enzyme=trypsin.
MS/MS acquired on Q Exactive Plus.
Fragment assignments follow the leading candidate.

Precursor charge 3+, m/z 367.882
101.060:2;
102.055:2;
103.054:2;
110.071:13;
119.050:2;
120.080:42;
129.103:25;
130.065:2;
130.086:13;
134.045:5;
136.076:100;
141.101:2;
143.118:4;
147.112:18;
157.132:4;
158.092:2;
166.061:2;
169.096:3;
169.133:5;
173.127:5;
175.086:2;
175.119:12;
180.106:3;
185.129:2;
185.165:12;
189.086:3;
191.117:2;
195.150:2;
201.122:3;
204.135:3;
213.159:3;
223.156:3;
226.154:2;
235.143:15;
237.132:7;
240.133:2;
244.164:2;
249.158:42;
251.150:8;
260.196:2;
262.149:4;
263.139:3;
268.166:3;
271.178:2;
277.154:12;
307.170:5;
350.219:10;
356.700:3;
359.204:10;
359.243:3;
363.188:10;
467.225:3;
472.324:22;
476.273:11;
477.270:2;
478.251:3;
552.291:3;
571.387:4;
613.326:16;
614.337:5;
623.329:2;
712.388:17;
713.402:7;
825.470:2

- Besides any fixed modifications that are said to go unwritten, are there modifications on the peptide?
  No modifications to list.

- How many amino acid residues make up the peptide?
  Length: 9 residues.

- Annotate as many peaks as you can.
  {"102.055": "imm E", "110.071": "imm H", "129.103": "y1-H2O", "130.086": "y1-NH3", "136.076": "imm Y", "147.112": "y1", "173.127": "internal LS-CO", "185.165": "internal IV-CO", "201.122": "internal LS", "213.159": "internal IV", "223.156": "internal HL-CO", "237.132": "internal VH", "249.158": "a2", "251.150": "internal HL", "277.154": "b2", "307.170": "y5++", "350.219": "internal IVH", "356.700": "y6++", "363.188": "y3", "467.225": "internal HLSE", "476.273": "y4", "613.326": "y5", "712.388": "y6", "825.470": "y7"}

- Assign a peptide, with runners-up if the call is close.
  LYIVHLSEK
P(correct): 99%

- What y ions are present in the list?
  y1, y3, y4, y5, y6 and y7.

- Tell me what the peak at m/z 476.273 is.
  m/z 476.273 is labelled y4, which refers to the last 4 residues (LSEK), charge 1+.

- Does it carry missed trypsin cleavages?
  No site was missed.

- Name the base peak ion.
  m/z 136.076 is assigned as imm Y, that is, the immonium ion of tyrosine.